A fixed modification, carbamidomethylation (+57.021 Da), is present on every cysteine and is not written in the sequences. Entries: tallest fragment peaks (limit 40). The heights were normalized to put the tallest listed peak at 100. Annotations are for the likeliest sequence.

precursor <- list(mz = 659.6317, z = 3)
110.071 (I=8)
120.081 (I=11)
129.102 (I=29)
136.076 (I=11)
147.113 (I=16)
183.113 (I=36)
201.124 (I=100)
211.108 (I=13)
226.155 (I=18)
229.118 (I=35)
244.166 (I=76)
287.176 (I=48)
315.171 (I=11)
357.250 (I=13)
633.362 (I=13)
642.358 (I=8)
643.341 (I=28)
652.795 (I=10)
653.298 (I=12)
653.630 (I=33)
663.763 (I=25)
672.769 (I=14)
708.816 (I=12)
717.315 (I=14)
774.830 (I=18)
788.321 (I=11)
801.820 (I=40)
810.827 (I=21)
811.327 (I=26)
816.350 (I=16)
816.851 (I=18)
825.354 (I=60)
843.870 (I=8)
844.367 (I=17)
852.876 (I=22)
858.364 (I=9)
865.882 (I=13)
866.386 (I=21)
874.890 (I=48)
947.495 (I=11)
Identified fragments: imm F 120.081 | y1-H2O 129.102 | y1 147.113 | a2 201.124 | b2-H2O 211.108 | y2-H2O 226.155 | b2 229.118 | y2 244.166 | y3 357.250 | y5 633.362 | y12 2+ 652.795 | y12 2+ isotope 653.298 | precursor-H2O 3+ 653.630 | y13 2+ 717.315 | y14 2+ 774.830 | y15-H2O 2+ 816.350 | y15-H2O 2+ isotope 816.851 | y15 2+ 825.354 | y16-H2O 2+ 865.882 | y16-H2O 2+ isotope 866.386 | y16 2+ 874.890
Peptide matches:
- EVVTDEFGTAAADFELPK plus a calcium ion in place of two protons (+37.947 Da), site not determined | good

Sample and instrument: organism=Prevotella intermedia ATCC 25611 = DSM 20706. The sample: strain: ATCC 25611. Cleaved with trypsin. Acquisition was done on Orbitrap Fusion Lumos.